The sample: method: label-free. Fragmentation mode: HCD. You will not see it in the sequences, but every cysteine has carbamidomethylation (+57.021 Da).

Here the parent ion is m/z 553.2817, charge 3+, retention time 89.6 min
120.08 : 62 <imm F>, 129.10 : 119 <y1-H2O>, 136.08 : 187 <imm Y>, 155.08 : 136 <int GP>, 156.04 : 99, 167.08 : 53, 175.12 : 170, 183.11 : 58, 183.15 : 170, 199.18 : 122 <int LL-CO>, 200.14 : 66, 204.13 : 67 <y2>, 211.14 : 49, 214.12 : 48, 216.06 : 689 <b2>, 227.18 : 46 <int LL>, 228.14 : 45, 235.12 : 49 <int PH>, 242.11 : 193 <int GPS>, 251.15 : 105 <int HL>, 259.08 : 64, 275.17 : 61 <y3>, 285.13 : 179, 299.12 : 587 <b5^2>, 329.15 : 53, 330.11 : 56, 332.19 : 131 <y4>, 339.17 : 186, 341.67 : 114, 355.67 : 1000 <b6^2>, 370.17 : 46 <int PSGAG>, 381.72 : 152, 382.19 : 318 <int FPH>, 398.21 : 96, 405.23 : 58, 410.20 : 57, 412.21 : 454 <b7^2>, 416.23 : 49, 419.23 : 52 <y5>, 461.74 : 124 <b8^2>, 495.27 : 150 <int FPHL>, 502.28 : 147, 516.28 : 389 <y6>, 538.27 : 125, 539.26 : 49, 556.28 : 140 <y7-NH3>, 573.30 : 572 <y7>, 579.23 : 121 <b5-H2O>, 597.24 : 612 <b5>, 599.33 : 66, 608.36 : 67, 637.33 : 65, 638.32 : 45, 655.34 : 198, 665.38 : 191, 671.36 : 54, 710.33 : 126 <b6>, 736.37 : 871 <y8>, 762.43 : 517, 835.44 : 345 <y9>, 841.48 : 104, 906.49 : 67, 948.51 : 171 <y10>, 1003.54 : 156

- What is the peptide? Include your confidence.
  [Carbamyl]-GDFPHLLVYGPSGAGK
Confidence: 0.99
Also possible: none found

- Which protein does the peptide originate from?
  Replication factor C subunit 3 (RFC3, P40938), residues 33 to 48.

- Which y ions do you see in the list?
  y2, y3, y4, y5, y6, y7, y8, y9 and y10.

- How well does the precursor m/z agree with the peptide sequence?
  Referenced to the computed m/z of 553.2826, the error is -1.6 ppm.

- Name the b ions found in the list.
  b2, b5, b6, b7 and b8.